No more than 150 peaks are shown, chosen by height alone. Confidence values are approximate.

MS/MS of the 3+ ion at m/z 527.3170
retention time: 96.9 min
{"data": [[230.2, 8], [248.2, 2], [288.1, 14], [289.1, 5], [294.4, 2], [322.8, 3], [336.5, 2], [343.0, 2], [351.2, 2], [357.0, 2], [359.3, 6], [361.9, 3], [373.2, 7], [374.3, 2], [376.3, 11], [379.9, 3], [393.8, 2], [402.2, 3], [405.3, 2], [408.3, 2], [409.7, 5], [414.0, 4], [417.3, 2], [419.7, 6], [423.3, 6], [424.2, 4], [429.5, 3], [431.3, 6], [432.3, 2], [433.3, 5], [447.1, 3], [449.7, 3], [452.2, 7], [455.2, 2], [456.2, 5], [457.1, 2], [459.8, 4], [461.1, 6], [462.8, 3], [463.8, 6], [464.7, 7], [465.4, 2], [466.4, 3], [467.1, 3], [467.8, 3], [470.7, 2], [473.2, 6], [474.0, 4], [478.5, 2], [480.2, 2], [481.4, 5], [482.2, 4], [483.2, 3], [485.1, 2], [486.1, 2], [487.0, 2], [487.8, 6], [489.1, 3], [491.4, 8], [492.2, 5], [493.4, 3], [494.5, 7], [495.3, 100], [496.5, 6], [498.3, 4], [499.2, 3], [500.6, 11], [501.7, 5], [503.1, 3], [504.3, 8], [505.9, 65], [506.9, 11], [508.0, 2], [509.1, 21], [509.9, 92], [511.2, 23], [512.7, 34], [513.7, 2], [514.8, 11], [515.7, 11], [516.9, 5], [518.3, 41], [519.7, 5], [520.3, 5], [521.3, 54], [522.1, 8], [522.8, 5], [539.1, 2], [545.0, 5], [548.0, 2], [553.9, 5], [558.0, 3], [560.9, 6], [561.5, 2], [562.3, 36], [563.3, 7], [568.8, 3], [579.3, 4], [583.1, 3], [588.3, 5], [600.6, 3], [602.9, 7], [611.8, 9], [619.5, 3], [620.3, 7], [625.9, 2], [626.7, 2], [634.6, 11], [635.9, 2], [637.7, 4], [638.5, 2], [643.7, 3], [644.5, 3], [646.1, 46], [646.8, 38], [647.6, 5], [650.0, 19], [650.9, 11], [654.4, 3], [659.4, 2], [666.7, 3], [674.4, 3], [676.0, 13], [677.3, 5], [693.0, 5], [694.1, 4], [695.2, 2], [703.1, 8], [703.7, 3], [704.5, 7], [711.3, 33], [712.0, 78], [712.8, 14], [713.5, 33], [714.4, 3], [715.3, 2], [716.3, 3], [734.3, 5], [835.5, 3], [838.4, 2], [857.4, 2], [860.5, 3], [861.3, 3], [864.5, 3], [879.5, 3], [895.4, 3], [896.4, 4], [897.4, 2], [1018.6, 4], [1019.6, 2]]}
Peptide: (+229.16)-K(+229.16)GTTGDWK(+229.16)
Confidence: 0.95
Monoisotopic mass: 1578.9338 Da
Share of listed intensity explained: 16%
Bonds covered: 4 of 7
Neutral mass: 1578.929 Da
Order not shown by the fragments: K1-G2, T4-D6
Peak assignments:
  509.9 b6^2
  521.3 prec-H2O^3
  562.3 y2
  376.3 y1
  563.3 y2+i
  1018.6 b6
  835.5 y5
  644.5 b2
  1019.6 b6+i

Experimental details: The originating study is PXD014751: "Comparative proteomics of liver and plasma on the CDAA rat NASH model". Origin (species): Rattus norvegicus. Experimental condition: strain: Han Wistar (RjHan:WI); time: 12 weeks on diet; diet: CDAA and CSAA animals mixed in one TMT plex. The protease here was trypsin. Mass spectrometer Orbitrap Fusion Lumos, fragmentation CID. Fragments were measured at unit resolution, so match them within 0.5 m/z.